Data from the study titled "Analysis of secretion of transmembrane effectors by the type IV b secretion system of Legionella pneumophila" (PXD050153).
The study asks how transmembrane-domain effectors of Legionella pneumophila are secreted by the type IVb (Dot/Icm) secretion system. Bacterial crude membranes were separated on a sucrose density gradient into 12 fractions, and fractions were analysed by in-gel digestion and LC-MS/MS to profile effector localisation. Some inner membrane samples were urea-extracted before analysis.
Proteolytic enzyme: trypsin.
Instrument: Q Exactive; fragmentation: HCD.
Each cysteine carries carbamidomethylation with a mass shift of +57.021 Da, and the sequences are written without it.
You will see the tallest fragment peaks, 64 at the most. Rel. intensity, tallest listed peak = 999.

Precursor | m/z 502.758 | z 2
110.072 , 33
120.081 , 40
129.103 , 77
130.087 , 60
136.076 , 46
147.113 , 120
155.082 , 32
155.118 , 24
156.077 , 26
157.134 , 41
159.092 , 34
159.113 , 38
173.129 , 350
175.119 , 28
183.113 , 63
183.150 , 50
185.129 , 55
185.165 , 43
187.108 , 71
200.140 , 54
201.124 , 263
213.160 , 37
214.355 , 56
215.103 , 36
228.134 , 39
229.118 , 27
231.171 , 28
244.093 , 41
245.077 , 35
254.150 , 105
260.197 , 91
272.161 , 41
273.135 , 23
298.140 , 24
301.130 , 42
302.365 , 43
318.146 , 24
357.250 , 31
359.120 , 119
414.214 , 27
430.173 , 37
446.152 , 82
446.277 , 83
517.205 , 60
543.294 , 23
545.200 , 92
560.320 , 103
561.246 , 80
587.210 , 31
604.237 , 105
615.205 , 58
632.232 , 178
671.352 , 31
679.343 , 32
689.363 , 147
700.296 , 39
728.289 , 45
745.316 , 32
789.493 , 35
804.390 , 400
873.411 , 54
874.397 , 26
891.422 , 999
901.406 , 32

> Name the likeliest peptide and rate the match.
ISDENWIK
ID confidence: 99%

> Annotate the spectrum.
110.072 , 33 [?]
120.081 , 40 [?]
129.103 , 77 [y1-H2O]
130.087 , 60 [y1-NH3]
136.076 , 46 [?]
147.113 , 120 [y1]
155.082 , 32 [?]
155.118 , 24 [?]
156.077 , 26 [?]
157.134 , 41 [?]
159.092 , 34 [imm. W]
159.113 , 38 [?]
173.129 , 350 [a2]
175.119 , 28 [?]
183.113 , 63 [b2-H2O]
183.150 , 50 [?]
185.129 , 55 [?]
185.165 , 43 [?]
187.108 , 71 [?]
200.140 , 54 [?]
201.124 , 263 [b2]
213.160 , 37 [?]
214.355 , 56 [?]
215.103 , 36 [?]
228.134 , 39 [?]
229.118 , 27 [?]
231.171 , 28 [?]
244.093 , 41 [int. EN]
245.077 , 35 [int. DE]
254.150 , 105 [?]
260.197 , 91 [y2]
272.161 , 41 [?]
273.135 , 23 [int. NW-CO]
298.140 , 24 [b3-H2O]
301.130 , 42 [int. NW]
302.365 , 43 [?]
318.146 , 24 [?]
357.250 , 31 [?]
359.120 , 119 [int. DEN]
414.214 , 27 [int. NWI]
430.173 , 37 [int. ENW]
446.152 , 82 [int. SDEN]
446.277 , 83 [y3]
517.205 , 60 [?]
543.294 , 23 [y4-NH3]
545.200 , 92 [int. DENW]
560.320 , 103 [y4]
561.246 , 80 [?]
587.210 , 31 [?]
604.237 , 105 [?]
615.205 , 58 [?]
632.232 , 178 [?]
671.352 , 31 [y5-H2O]
679.343 , 32 [?]
689.363 , 147 [y5]
700.296 , 39 [?]
728.289 , 45 [b6-NH3]
745.316 , 32 [b6]
789.493 , 35 [?]
804.390 , 400 [y6]
873.411 , 54 [y7-H2O]
874.397 , 26 [y7-NH3]
891.422 , 999 [y7]
901.406 , 32 [?]